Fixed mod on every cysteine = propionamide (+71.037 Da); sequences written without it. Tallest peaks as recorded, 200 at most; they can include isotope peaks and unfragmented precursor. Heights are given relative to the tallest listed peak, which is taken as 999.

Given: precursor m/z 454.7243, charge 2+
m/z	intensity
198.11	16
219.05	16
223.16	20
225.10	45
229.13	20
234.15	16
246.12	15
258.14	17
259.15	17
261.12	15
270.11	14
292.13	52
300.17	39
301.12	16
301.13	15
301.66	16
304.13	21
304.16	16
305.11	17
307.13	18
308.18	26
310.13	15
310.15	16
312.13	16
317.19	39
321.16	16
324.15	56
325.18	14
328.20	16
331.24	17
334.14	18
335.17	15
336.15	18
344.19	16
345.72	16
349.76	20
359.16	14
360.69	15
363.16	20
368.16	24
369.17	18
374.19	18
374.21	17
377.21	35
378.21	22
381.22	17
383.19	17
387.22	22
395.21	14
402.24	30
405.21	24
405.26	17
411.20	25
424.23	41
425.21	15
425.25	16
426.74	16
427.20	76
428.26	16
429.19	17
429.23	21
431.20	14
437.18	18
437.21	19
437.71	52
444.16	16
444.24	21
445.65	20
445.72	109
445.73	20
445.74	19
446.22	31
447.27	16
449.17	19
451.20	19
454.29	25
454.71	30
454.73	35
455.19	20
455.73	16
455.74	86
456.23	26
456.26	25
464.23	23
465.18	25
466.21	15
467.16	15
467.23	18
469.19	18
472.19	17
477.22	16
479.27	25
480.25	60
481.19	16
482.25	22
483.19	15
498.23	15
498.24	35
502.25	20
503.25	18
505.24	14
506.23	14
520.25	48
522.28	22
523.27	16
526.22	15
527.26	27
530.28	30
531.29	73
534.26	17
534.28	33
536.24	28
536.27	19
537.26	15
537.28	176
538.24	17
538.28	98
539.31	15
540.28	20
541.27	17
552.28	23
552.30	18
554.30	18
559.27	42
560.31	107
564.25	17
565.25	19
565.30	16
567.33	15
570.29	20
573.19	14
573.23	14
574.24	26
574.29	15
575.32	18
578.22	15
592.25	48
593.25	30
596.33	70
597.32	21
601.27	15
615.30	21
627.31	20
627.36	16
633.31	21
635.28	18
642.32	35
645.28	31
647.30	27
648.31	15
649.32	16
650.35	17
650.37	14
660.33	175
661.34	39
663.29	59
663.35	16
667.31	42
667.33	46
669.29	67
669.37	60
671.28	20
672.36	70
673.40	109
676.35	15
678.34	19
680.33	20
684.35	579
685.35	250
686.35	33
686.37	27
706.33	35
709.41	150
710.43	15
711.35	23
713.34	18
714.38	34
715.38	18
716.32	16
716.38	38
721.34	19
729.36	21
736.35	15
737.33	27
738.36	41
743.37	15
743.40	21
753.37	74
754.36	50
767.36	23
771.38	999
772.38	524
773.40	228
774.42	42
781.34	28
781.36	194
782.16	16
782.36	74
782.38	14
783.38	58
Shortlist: {"HSFGYAAR": "99%"}
Formula: C41H57N13O11; Matched intensity: 42%; Protein: Heat shock 70 kDa protein 12A (HSPA12A, O43301); Organism: Homo sapiens; Cleavage: one end was not made by the enzyme; Residues the ladder does not order: A7-R8
Annotated peaks: b2 at 225.10; y2-NH3 at 229.13; int SFG at 292.13; y3-NH3 at 300.17; y3 at 317.19; int GYAA at 363.16; int FGY at 368.16; precursor-H2O^2 at 445.72; precursor-H2O^2 iso1 at 446.22; y4 at 480.25; y5-NH3 at 520.25; y5 at 537.28; y5 iso1 at 538.28; b5-H2O at 574.24; b5 at 592.25; b5 iso1 at 593.25; b6-H2O at 645.28; b6 at 663.29; y6-NH3 at 667.31; y6 at 684.35; y6 iso1 at 685.35; b7-H2O at 716.32; y7-H2O at 753.37; y7-NH3 at 754.36; y7 at 771.38; y7 iso1 at 772.38

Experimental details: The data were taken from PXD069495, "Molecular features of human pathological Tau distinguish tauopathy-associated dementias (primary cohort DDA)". Material from Homo sapiens was analysed. The sample: material: cerebral cortex; clinical group: chronic traumatic encephalopathy; extract: sarkosyl-insoluble fraction. Digested with trypsin. Instrument for these spectra: timsTOF Pro.